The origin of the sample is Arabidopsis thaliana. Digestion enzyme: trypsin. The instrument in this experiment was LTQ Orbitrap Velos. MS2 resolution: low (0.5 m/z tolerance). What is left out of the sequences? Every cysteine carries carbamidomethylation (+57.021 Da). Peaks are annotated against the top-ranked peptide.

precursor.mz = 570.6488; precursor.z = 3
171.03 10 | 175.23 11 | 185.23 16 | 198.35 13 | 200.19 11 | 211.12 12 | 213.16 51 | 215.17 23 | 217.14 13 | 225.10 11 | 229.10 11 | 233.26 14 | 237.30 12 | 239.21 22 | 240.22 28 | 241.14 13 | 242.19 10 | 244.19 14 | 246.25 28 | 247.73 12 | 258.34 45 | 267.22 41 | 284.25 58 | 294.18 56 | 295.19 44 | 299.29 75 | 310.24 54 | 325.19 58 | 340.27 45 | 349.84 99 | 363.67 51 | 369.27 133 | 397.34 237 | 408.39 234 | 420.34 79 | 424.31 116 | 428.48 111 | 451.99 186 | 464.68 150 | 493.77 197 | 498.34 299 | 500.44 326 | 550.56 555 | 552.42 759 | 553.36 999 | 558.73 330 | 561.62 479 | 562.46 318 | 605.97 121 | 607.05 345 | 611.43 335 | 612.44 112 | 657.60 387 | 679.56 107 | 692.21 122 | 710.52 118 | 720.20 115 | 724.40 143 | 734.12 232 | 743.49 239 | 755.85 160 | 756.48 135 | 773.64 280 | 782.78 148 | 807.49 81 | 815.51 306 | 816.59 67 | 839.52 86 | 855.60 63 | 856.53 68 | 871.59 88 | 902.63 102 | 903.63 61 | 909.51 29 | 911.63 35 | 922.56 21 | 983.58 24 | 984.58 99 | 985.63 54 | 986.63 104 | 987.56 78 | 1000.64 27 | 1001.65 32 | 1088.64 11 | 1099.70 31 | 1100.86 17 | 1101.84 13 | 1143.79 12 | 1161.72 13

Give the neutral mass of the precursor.
With 1.00728 as the proton mass, (m/z − 1.00728) × 3 = 1708.925 Da.

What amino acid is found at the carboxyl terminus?
K = lysine.

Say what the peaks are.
{"310.24": "y2", "397.34": "y3", "498.34": "y4", "611.43": "y5", "724.40": "y6", "871.59": "y7", "1000.64": "y8", "605.97": "y10++", "369.27": "b3", "500.44": "b4", "299.29": "b5++", "710.52": "b6", "839.52": "b7", "420.34": "b7++", "986.63": "b8", "493.77": "b8++", "1099.70": "b9", "550.56": "b9++", "607.05": "b10++", "657.60": "b11++", "782.78": "b13++", "983.58": "y8-NH3", "239.21": "b2-NH3", "773.64": "b13-H2O++", "612.44": "y5 iso1", "987.56": "b8 iso1", "1100.86": "b9 iso1"}

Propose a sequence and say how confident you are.
RVIMPLEM[Oxidation]ILTSYK
P(correct): 99%

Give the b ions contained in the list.
b3, b4, b5, b6, b7, b8, b9, b10, b11 and b13.

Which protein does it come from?
H/ACA ribonucleoprotein complex subunit 4 (CBF5, Q9LD90), residues 275 to 288 (not unique: other genes encoding it, 3).